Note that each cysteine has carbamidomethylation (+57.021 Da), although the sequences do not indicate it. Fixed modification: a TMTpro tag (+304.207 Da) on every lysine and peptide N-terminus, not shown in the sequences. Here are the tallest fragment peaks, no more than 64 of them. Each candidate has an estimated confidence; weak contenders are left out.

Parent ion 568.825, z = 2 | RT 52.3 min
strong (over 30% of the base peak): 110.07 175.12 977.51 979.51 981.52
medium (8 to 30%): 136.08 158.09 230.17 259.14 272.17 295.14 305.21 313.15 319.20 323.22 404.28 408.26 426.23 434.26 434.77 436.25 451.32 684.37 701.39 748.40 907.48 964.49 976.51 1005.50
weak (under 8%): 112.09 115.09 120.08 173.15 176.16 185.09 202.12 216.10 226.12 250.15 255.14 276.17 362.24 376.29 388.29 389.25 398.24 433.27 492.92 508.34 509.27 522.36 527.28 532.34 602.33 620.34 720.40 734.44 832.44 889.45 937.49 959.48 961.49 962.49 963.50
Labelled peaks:
175.12	y1 +R
276.17	y2 +T
389.25	y3 +I
701.39	y6 +PSQ
436.25	b1 +M
620.34	b3 +PS
748.40	b4 +Q
158.09	y1-NH3
259.14	y2-NH3
250.15	y4-H2O^2+
684.37	y6-NH3
602.33	b3-H2O
408.26	a1
720.40	a4
295.14	internal-PSQ-H2O
313.15	internal-PSQ
426.23	internal-PSQI
527.28	internal-PSQIT
112.09	R-NH3 immonium
305.21	whole tag
Candidates, best first: {"MPSQITR": 0.98}
Bonds covered: 5 of 6 | Protein: OTU domain-containing protein 4 (Otud4, B2RRE7) | Location: 413-419 | Species: Mus musculus | Observed mass: 1135.635 Da

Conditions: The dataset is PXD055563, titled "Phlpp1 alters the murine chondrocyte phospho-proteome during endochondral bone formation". The sample material stems from Mus musculus. Experimental condition: material: chondrocytes; extract: total protein (unenriched); fraction: 05. For digestion, trypsin was used. The instrument in this experiment was Orbitrap Fusion Lumos.